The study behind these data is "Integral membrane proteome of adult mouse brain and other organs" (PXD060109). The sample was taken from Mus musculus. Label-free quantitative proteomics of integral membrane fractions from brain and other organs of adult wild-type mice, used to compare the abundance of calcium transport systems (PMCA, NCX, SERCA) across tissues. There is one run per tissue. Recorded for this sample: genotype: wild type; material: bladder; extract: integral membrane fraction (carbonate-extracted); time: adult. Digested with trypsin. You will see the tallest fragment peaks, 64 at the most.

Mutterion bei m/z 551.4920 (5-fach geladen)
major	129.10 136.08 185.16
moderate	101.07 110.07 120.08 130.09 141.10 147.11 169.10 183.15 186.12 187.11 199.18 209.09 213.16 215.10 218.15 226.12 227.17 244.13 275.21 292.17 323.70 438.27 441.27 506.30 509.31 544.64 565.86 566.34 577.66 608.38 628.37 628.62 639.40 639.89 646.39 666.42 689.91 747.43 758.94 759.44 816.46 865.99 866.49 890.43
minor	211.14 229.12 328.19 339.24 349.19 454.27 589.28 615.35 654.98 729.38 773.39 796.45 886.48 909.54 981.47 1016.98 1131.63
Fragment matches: y1+ +K 147.11, y2+ +K 275.21, y3+ +Y 438.27, y4+ +A 509.31, y5+ +V 608.38, y10++ 565.86, y12++ +TF 689.91, y13++ +D 747.43, b2+ +(cam)-AP 226.12, y1-H2O+ 129.10, y1-NH3+ 130.09, a1+ 101.07, Imm-H 110.07, Imm-F 120.08, Imm-Y 136.08
Peptide call: (cam)-APDELHYTYLDTFGRPVIVAYKK
How sure: 25%
Alternative assignments: APDELH(cam)YTYLDTFGRPVIVAYKK (25%); APD(cam)ELHYTYLDTFGRPVIVAYKK (10%); APDE(cam)LHYTYLDTFGRPVIVAYKK (10%)
Measured neutral mass: 2752.424 Da